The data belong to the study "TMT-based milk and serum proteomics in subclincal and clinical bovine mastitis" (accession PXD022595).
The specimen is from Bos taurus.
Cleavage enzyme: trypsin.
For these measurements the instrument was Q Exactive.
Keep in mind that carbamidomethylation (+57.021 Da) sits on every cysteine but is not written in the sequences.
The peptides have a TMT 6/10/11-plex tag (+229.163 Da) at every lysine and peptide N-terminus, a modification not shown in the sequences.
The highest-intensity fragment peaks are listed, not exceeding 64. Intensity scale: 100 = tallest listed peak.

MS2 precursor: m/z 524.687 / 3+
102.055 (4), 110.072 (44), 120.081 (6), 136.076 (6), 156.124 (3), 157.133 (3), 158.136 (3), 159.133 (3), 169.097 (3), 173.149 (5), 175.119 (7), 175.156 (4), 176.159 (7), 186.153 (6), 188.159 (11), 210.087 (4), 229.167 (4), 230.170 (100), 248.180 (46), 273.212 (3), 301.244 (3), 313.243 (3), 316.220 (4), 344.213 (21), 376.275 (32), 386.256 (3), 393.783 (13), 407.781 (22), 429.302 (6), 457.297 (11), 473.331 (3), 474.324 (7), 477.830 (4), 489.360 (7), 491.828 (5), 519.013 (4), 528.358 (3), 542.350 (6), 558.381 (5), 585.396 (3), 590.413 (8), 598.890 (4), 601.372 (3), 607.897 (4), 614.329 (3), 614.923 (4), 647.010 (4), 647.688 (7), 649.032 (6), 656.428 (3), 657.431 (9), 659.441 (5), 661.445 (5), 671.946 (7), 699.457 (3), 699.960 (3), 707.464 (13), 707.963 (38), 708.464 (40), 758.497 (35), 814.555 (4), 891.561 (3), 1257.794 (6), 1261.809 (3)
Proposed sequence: NLKPATIK [99%]
PTMs: only the fixed ones
Molecular formula: C64[13C]12H133N14[15N]3O17
Measured neutral mass: 1571.039 Da
Fragment ions:
m/z 376.275: y1
m/z 489.360: y2
m/z 590.413: y3
m/z 661.445: y4
m/z 758.497: y5
m/z 558.381: y6++
m/z 614.923: y7++
m/z 344.213: b1
m/z 457.297: b2
m/z 814.555: b3
m/z 407.781: b3++
m/z 491.828: b5++
m/z 542.350: b6++
m/z 598.890: b7++
m/z 316.220: a1
m/z 429.302: a2
m/z 519.013: precursor-NH3+++
m/z 230.170: cleaved tag